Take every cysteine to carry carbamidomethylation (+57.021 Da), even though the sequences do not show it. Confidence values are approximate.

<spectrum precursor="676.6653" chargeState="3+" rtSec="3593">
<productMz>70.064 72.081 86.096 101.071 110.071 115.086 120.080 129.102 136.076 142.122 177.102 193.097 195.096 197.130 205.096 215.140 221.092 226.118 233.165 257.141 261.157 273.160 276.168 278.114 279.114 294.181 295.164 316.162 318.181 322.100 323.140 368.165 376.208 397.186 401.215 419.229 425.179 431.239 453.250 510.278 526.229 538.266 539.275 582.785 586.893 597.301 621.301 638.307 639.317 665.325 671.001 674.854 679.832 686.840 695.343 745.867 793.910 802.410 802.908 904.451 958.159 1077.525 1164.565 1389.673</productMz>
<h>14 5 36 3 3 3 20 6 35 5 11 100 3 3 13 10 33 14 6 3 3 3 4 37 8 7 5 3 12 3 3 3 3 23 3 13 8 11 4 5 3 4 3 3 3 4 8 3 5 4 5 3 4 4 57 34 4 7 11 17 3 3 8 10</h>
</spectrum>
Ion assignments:
  294.181 y2
  431.239 y3
  453.250 y7(2+)
  1077.525 y9
  539.275 y9(2+)
  1164.565 y10
  582.785 y10(2+)
  1389.673 y12
  695.343 y12(2+)
  745.867 y13(2+)
  802.410 y14(2+)
  904.451 y16(2+)
  221.092 b2
  278.114 b3
  425.179 b4
  538.266 b5
  639.317 b6
  129.102 y1-18
  276.168 y2-18
  257.141 y4-17(2+)
  638.307 y11-17(2+)
  686.840 y12-17(2+)
  621.301 b6-18
  193.097 a2
  397.186 a4
  671.001 prec-17(3+)
  177.102 internal GF-28
  197.130 internal IT-18
  205.096 internal GF
  215.140 internal IT
  226.118 internal PQ
  318.181 internal GFI
  419.229 internal GFIT
  70.064 imm P
  72.081 imm V
  86.096 imm L/I
  101.071 imm Q
  110.071 imm H
  120.080 imm F
  136.076 imm Y
  802.908 y14(2+)+i
Best match: GYGFITPQSGDDLFVHFK [almost certain, 99%]
Precursor error: -2.4 ppm
Cleavages seen: 10 of 17
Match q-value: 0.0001
From protein: Cold-shock protein (HU747_21455, A0ABR6VCH1)
Organism: Pseudomonas taiwanensis
Observed mass: 2026.974 Da

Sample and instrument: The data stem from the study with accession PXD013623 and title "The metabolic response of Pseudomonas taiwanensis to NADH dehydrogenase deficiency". Species: Pseudomonas taiwanensis. Conditions of this sample: strain: VLB120; material: cells. Proteins were cut into peptides with trypsin. Recorded on 6550 iFunnel Q-TOF LC/MS.